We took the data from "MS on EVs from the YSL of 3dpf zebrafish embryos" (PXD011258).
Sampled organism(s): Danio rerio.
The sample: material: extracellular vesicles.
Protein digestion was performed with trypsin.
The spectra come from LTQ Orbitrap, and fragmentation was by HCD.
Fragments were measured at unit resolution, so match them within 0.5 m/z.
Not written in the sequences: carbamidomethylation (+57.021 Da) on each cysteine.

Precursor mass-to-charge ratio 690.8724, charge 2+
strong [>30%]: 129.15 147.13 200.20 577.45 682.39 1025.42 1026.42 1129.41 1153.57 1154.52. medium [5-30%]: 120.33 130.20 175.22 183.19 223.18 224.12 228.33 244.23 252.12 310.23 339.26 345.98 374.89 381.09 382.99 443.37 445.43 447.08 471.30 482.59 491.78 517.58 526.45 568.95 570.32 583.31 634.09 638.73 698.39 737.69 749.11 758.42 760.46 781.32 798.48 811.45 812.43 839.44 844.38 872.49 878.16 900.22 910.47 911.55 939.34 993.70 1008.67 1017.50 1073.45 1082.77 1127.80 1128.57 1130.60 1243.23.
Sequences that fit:
- NIKDVIDTTAYK 99%
Modified residues: none
Chemical formula: C61H101N15O21
Cleavages seen: 9 of 11
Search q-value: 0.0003
Source protein: Apolipoprotein B-100 (apoba, A0A8N7T7N7)
Protein positions: 2446-2457
Protein's organism: Danio rerio
Precursor neutral mass: 1379.730 Da
Peak identities: 129.15 is y1-H2O | 147.13 is y1 | 200.20 is a2 | 310.23 is y2 | 339.26 is b3-NH3 | 443.37 is a4 | 471.30 is b4 | 570.32 is b5 | 577.45 is y10++ | 583.31 is y5 | 634.09 is y11++ | 698.39 is y6 | 798.48 is b7 | 811.45 is y7 | 812.43 is y7 isotope | 910.47 is y8 | 911.55 is y8 isotope | 1025.42 is y9 | 1026.42 is y9 isotope | 1153.57 is y10 | 1154.52 is y10 isotope